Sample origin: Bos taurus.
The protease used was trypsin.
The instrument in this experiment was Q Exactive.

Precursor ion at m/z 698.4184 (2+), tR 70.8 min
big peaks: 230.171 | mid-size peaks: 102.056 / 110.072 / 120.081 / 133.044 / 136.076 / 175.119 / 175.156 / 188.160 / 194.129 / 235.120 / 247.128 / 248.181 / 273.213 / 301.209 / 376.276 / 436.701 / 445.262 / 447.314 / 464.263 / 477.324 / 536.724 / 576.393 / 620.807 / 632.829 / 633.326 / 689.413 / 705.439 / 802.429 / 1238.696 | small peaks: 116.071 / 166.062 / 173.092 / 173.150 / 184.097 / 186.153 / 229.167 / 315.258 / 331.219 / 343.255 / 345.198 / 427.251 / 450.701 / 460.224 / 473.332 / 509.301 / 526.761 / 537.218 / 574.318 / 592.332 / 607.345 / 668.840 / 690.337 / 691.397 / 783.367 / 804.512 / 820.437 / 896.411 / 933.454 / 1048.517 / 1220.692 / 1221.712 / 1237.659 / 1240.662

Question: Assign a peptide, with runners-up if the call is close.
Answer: HPPLFLDTVK[TMT6plex] (very high)

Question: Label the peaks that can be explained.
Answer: 110.072: immonium H | 120.081: immonium F | 230.171: whole tag | 235.120: b2 | 376.276: y1 | 445.262: b4 | 574.318: b5-H2O | 576.393: y3 | 592.332: b5 | 689.413: prec-H2O^2 | 802.429: b7-H2O | 804.512: y5 | 820.437: b7

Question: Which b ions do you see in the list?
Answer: b2, b4, b5 and b7.

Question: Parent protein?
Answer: Peroxisomal membrane protein 11A (PEX11A, Q0VCP2), residues 191 to 200 (shared; other genes: 1).